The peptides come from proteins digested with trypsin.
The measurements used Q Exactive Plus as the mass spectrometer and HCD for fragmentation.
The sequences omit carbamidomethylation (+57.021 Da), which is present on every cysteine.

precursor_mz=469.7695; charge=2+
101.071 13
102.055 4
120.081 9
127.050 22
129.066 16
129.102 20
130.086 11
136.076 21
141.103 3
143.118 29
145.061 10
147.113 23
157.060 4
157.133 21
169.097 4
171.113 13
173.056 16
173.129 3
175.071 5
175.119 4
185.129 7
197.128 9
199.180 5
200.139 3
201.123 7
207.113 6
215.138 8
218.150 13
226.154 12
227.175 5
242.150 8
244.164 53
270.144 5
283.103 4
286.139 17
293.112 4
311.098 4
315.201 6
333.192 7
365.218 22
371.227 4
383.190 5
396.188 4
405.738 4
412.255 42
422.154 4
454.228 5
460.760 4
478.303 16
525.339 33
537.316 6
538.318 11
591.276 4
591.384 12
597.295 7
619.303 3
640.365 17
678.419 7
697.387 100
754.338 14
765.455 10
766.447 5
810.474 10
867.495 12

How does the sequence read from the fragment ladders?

Precursor record: m/z 469.7695 | charge 2+ | neutral mass 937.524 Da.

y series, C-terminal residue first, counted from water plus a proton (19.018):
y1 147.113: +128.095 = K
y2 244.164: +97.051 = P
y3 315.201: +71.037 = A
y4 412.255: +97.054 = P
y5 525.339: +113.084 = L/I
y6 640.365: +115.026 = D
y7 697.387: +57.022 = G
y8 810.474: +113.087 = L/I
y9 867.495: +57.021 = G
The whole peptide (MH+) lies 71.04 above the last y ion, matching A

Series: b; read from: N-terminus; start: a proton (1.007):
b? 129.066: +128.059 = tentatively Q, or A + G, order unknown
b? 242.150: +113.084 = L/I

The peptide comes out as AGLGDLPAPK, calculated mass 937.523 Da. The ladders do not distinguish L from I.

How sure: 99%
Peak assignments: 147.11 (y1) | 244.16 (y2) | 315.20 (y3) | 412.26 (y4) | 525.34 (y5) | 640.37 (y6) | 697.39 (y7) | 810.47 (y8) | 405.74 (y8++) | 867.50 (y9) | 129.07 (b2) | 242.15 (b3) | 129.10 (y1-H2O) | 130.09 (y1-NH3) | 226.15 (y2-H2O) | 396.19 (b5-H2O) | 101.07 (a2) | 460.76 (precursor-H2O++) | 141.10 (internal PA-CO) | 143.12 (internal GL-CO) | 169.10 (internal PA) | 171.11 (internal GL) | 286.14 (internal LGD) | 383.19 (internal GDLP)
Likely co-fragmented peptide: GDSSLIFAK, charge 2, m/z 469.25; its peaks: 173.06 (b2) | 218.15 (y2) | 365.22 (y3) | 478.30 (y4) | 591.38 (y5) | 678.42 (y6) | 765.46 (y7)